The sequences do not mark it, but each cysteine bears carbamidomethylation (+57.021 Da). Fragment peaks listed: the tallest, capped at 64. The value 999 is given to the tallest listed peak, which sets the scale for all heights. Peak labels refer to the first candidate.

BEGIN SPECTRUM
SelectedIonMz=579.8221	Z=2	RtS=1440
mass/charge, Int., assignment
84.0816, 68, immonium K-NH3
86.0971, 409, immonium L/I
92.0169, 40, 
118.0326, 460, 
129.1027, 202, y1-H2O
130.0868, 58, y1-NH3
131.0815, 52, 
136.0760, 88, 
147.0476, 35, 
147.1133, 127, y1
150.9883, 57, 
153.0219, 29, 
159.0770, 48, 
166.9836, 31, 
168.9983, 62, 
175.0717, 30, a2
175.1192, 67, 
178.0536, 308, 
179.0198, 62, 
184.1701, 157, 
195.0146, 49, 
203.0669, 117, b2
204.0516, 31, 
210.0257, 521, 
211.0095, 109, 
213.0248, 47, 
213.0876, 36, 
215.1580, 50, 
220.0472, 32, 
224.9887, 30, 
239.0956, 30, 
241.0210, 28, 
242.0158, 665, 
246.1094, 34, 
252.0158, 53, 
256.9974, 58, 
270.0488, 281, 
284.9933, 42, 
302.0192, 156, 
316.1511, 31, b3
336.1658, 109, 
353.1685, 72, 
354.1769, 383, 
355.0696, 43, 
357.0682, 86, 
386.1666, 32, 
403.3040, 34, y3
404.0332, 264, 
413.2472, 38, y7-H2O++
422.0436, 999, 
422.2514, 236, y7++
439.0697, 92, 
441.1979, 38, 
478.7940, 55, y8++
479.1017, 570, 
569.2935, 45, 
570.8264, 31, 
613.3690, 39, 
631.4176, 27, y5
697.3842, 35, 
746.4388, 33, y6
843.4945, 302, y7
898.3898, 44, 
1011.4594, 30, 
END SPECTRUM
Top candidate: SDIPDIDKKK
Match confidence: firm
PTMs: none | Formula: C50H87N13O18 | Calculated monoisotopic mass: 1157.6292 Da | Precursor mass error: +0.4 ppm | Intensity explained: 21% | Backbone bonds with an ion: 6 of 9 | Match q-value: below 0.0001 | From protein: Autophagy-related protein (Atg8, D7G2U5) | Location: 38-47 | Order not shown by the fragments: S1-D2, I6-D7

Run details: Source species: Ectocarpus siliculosus. The sample: strain: Ec32; material: histones from isolated nuclei; extract: acid-extracted histones, SDS-PAGE gel band, protease digest. Cleavage enzyme: trypsin. Spectra were acquired by HCD fragmentation; the instrument was Q Exactive HF-X.